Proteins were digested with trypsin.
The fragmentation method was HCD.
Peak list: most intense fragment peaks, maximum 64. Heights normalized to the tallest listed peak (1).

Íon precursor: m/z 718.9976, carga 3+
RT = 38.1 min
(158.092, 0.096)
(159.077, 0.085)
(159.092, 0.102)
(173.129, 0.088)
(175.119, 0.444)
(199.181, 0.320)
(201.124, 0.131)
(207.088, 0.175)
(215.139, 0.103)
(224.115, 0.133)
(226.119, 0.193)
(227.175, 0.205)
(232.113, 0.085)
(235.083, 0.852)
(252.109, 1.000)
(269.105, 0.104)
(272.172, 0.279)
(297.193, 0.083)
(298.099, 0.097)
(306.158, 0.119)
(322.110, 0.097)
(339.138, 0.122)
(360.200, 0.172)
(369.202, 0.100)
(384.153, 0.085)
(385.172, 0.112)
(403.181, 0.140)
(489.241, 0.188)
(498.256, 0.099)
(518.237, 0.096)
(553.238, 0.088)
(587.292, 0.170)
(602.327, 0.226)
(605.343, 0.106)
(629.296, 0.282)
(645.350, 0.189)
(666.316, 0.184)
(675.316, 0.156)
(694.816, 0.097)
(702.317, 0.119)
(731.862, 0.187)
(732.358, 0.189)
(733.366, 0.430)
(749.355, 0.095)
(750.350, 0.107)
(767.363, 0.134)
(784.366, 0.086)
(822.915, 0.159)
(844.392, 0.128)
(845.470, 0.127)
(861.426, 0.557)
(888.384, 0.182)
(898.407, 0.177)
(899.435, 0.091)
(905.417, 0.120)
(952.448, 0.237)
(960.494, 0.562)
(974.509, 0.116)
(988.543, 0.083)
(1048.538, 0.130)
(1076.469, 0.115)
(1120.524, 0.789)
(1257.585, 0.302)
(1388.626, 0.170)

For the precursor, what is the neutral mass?
2153.971 Da, from (m/z − 1.00728) × 3.

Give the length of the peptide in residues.
Residue count: 18.

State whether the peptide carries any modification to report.
The answer is yes: carbamidomethylation on C10.

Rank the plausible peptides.
NHSVDTIMHC(+57.02)VQMLENAR - 99%

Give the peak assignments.
  252.11 b2
  235.08 b2-NH3
  1120.52 y9
  960.49 y8
  861.43 y7
  175.12 y1
  733.37 y6
  1257.59 y10
  629.30 y10²⁺
  952.45 y16²⁺
  602.33 y5
  489.24 y4
  898.41 b8
  360.20 y3
  1388.63 y11
  403.18 SVDT internal
  767.36 b7
  224.12 a2
  844.39 y7-NH3
  339.14 b3
  269.11 MH internal
  215.14 TI internal
  298.10 HC(+57.02) internal
  694.82 y11²⁺
  158.09 y1-NH3
  518.24 b9²⁺
  749.36 b7-H2O
  553.24 b5

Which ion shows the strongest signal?
At m/z 252.109: b2, corresponding to the first 2 residues (NH), charge 1+.

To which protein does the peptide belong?
Retinaldehyde binding protein (EmuJ_001146700, A0A068YGH9), residues 124 to 141.

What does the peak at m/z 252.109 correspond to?
The annotation at m/z 252.109 is b2, which stands for the first 2 residues (NH), charge 1+.